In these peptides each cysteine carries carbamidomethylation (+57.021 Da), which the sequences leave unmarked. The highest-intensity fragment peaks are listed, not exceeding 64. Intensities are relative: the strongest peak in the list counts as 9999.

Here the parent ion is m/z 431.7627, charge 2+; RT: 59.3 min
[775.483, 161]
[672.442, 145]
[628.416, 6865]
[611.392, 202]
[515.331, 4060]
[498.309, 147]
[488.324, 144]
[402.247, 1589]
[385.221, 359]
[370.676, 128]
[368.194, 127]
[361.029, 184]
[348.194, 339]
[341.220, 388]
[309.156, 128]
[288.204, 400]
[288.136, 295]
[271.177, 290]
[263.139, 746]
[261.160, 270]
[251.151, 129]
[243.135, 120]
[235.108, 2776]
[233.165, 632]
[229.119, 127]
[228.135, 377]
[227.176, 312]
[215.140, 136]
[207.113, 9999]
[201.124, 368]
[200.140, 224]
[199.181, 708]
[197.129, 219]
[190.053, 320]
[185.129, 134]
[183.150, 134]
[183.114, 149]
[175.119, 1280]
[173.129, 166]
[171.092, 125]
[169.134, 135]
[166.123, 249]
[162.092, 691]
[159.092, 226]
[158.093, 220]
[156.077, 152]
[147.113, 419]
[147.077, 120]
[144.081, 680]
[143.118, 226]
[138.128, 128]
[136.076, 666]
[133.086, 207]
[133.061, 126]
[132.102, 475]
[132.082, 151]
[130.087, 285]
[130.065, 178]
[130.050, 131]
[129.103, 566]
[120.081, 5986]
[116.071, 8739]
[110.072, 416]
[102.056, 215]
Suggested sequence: SFLLNLR (confidence 0.99)
PTMs: none | Mass error: +4.2 ppm | Bond coverage: 6 of 6
Fragment assignments: 175.119 [y1 +R], 288.204 [y2 +L], 402.247 [y3 +N], 515.331 [y4 +L], 628.416 [y5 +L], 775.483 [y6 +F], 235.108 [b2 +SF], 348.194 [b3 +L], 158.093 [y1-NH3], 271.177 [y2-NH3], 385.221 [y3-NH3], 498.309 [y4-NH3], 611.392 [y5-NH3], 207.113 [a2], 199.181 [LL-CO internal], 200.140 [LN-CO internal], 227.176 [LL internal], 228.135 [LN internal], 233.165 [FL-CO internal], 261.160 [FL internal], 341.220 [LLN internal], 120.081 [immonium F]

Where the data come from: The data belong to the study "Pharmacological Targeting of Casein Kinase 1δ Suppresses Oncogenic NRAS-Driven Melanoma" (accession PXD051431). Sample organism: Homo sapiens. The sample: strain: SK-MEL-103; material: cells; treatment: bait: FLAG-S-NRAS Q61R; extract: tandem affinity purification (anti-FLAG then S-protein). Peptides were generated by digestion with trypsin. Fragmentation by HCD; spectra measured on Q Exactive.